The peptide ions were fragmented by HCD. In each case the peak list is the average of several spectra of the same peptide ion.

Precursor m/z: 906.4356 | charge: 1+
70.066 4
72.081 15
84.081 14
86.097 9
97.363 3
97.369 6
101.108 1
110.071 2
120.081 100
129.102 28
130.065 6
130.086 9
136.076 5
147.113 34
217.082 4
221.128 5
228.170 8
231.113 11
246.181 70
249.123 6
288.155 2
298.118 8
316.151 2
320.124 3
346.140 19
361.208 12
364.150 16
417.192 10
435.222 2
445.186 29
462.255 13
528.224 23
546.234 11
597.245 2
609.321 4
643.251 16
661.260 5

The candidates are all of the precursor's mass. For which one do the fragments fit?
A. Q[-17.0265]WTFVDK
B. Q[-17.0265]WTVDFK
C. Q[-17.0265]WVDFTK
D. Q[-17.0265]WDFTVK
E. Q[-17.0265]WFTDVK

The answer is E.

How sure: 0.99
Interpreted peaks: 72.081 = immonium V, 84.081 = immonium K-NH3, 101.108 = immonium K, 120.081 = immonium F, 129.102 = y1-H2O, 147.113 = y1, 217.082 = int(TD), 221.128 = int(FT-CO), 228.170 = y2-H2O, 231.113 = int(FT-H2O), 246.181 = y2, 249.123 = int(FT), 298.118 = b2, 316.151 = int(TDV), 346.140 = int(FTD-H2O), 361.208 = y3, 364.150 = int(FTD), 417.192 = a3, 445.186 = b3, 462.255 = y4, 528.224 = b4-H2O, 546.234 = b4, 609.321 = y5, 643.251 = b5-H2O, 661.260 = b5